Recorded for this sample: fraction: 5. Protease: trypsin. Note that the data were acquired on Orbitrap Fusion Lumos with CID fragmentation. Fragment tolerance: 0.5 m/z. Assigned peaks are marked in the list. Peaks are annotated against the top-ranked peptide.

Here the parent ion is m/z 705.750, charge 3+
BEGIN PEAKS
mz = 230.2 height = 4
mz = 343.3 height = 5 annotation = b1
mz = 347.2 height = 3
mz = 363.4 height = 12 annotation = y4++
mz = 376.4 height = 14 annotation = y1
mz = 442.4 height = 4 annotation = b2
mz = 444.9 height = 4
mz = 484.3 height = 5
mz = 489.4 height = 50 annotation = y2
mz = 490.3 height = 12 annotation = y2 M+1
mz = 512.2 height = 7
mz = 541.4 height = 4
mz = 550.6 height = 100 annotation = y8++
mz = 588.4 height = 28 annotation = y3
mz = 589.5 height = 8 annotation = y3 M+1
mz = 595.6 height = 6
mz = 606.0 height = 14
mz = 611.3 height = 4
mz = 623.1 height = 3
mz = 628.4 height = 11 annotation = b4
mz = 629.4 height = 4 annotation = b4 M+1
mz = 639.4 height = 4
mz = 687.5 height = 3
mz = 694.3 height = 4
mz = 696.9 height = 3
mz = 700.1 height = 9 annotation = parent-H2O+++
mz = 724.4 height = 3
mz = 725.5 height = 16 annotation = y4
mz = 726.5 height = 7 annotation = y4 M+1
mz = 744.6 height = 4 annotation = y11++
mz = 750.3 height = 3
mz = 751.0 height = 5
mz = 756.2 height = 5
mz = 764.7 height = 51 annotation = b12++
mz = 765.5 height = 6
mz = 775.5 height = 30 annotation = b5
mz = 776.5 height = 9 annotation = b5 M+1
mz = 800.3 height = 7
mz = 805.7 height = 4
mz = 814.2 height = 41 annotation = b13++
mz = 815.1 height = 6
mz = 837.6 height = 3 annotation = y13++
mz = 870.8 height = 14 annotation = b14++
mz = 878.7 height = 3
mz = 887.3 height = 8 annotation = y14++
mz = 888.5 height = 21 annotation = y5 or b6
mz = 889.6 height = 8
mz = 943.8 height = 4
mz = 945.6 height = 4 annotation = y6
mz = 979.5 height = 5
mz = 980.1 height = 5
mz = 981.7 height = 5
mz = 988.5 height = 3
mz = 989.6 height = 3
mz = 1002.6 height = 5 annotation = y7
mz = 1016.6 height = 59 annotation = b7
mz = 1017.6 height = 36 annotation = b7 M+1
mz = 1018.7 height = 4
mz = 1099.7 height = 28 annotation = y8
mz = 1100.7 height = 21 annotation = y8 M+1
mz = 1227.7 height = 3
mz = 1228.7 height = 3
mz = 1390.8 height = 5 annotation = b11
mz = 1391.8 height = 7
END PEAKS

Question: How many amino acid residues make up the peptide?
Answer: 15 amino acid residues.

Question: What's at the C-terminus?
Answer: It is lysine (K).

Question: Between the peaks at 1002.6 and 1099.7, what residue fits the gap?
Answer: It works out to 97.1, which fits proline (P) (residue mass 97.1).

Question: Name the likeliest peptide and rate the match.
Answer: [TMT6plex]-IVGEFLQPGGYHVLK[TMT6plex] 0.99

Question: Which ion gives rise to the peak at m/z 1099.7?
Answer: Ion y8 is the peak at m/z 1099.7: the last 8 residues (PGGYHVLK), charge 1+.

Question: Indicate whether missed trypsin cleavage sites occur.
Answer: None were missed.

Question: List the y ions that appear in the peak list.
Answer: y1, y2, y3, y4, y6, y7, y8, y11, y13 and y14.

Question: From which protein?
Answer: Squalene monooxygenase (SQLE, Q14534), residues 162 to 176.